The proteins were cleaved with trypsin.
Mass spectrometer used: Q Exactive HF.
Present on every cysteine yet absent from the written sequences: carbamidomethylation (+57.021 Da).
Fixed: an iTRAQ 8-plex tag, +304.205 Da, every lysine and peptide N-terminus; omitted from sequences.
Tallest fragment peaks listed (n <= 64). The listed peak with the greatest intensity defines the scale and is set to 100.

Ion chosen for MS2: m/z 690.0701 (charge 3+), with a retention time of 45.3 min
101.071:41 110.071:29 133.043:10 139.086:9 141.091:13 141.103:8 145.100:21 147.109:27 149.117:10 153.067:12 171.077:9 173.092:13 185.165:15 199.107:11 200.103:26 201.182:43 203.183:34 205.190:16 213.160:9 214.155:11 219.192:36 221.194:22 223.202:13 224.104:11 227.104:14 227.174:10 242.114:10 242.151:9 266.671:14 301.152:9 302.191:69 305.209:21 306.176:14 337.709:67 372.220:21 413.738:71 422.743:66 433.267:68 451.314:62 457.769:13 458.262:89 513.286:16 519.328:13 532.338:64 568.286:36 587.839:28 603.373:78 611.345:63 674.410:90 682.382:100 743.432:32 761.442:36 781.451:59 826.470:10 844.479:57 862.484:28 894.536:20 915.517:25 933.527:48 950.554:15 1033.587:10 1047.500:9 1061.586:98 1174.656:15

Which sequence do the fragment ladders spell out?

Precursor: m/z 690.0701; charge: 3+; neutral mass: 2067.188 Da.

y series | from C-terminus | start H2O + H+ (19.018):
y1 451.314: +432.296 = K(+304.21)
y2 611.345: +160.031 = C(+57.02)
y3 682.382: +71.037 = A
y4 781.451: +99.069 = V
y5 894.536: +113.085 = L/I
MH+ - last y ion: 1173.66 = a gap of unknown composition

Starting from a proton (1.007), the b series reads from the N-terminus:
b1 433.267: +432.260 = Q with the terminal +304.21
b2 532.338: +99.071 = V
b3 603.373: +71.035 = A
b4 674.410: +71.037 = A
b5 761.442: +87.032 = S
b6 862.484: +101.042 = T
b7 933.527: +71.043 = A
b8 1061.586: +128.059 = Q
b9 1174.656: +113.070 = L/I

Peptide: QVAASTAQLLVACK | calculated mass: 2067.197 Da. The ladders do not distinguish L from I.

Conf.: 99%
Fragment assignments:
imm(Q) 101.071
imm(C(cam)) 133.043
TA internal 173.092
LV-28 internal 185.165
AQ internal 200.103
LV internal 213.160
QL-28 internal 214.155
LL internal 227.174
QL internal 242.151
intact tag 305.209
y2^2+ 306.176
b1 433.267
y1 451.314
b2 532.338
b3 603.373
y2 611.345
b4 674.410
y3 682.382
b5-18 743.432
b5 761.442
y4 781.451
b6-18 844.479
b6 862.484
y5 894.536
b7-18 915.517
b7 933.527
a8 1033.587
b8 1061.586
b9 1174.656